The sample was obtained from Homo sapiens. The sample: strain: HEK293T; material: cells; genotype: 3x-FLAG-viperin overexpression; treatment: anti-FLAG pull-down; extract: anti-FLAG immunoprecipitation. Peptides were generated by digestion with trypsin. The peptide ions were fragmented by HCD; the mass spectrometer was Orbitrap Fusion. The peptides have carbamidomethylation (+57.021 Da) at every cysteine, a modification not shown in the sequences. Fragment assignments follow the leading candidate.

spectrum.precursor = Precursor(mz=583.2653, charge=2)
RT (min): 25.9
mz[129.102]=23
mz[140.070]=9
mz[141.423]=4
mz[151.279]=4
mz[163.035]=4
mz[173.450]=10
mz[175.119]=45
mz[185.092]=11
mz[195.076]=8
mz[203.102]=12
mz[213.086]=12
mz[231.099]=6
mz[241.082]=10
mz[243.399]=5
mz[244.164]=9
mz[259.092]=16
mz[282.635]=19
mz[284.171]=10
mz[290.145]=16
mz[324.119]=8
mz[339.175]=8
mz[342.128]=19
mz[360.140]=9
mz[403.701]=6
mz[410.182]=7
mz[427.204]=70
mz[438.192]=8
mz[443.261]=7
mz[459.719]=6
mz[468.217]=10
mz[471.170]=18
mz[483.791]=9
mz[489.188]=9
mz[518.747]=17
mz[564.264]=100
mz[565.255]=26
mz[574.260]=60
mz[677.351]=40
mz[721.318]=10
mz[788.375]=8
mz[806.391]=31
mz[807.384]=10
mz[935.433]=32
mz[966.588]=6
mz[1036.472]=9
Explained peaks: 175.119: y1; 203.102: a2; 213.086: b2-18; 231.099: b2; 241.082: internal EE-18; 259.092: internal EE; 282.635: y4^2+; 290.145: y2; 339.175: y5^2+; 342.128: b3-18; 360.140: b3; 403.701: y6^2+; 410.182: y3-17; 427.204: y3; 468.217: y7^2+; 471.170: b4-18; 489.188: b4; 518.747: y8^2+; 564.264: y4; 574.260: p-18^2+; 677.351: y5; 721.318: b6-18; 788.375: y6-18; 806.391: y6; 935.433: y7; 1036.472: y8
Peptide: ETEELHHDR
P(correct): 99%
Modified residues: none; Elemental formula: C47H72N16O19; Share of listed intensity explained: 77%; Cleavages seen: 8 of 8; Protein's organism: Homo sapiens; Neutral mass: 1164.516 Da; Order not fixed by the main ion series: none